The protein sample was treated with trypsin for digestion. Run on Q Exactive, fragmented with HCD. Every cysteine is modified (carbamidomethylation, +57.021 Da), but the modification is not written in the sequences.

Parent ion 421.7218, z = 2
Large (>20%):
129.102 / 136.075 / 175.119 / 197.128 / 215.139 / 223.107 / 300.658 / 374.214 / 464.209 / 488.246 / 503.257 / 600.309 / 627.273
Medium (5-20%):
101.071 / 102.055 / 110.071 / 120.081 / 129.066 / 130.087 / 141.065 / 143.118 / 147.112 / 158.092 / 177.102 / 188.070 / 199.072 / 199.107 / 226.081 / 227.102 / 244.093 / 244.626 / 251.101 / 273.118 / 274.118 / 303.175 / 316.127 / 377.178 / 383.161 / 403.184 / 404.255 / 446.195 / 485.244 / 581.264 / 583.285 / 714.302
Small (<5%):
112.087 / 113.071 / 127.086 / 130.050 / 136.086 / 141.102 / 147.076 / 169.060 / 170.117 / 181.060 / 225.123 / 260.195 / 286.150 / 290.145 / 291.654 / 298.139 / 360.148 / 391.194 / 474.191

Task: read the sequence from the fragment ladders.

The precursor sits at m/z 421.7218 with charge 2+, so the neutral mass is 841.429 Da.

The y-ion series, read from the C-terminus, with a start of 19.018 (water plus a proton):
y1 175.119: +156.101 = R
y2 303.175: +128.056 = Q
y3 374.214: +71.039 = A
y4 503.257: +129.043 = E
y5 600.309: +97.052 = P
Spacing between the final y ion and MH+: 242.13 = possibly E + L/I, or K + N (order not shown)

Putting the steps together: (242.13 Da)PEAQR. This is not a full sequence.

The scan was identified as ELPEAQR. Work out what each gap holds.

242.13 = EL (calculated 242.127)
The whole peptide comes to 841.429 Da, against 841.429 measured.

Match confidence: 98%
Marked peaks: imm(Q) 101.07; a(1) 102.06; imm(R-NH3) 112.09; y(1)-NH3 158.09; y(1) 175.12; a(2) 215.14; b(2)-H2O 225.12; y(2)-NH3 286.15; y(5)-H2O^2 291.65; int(PEA) 298.14; y(5)^2 300.66; y(2) 303.18; y(3) 374.21; y(4)-H2O 485.24; y(4) 503.26; y(5)-NH3 583.29; y(5) 600.31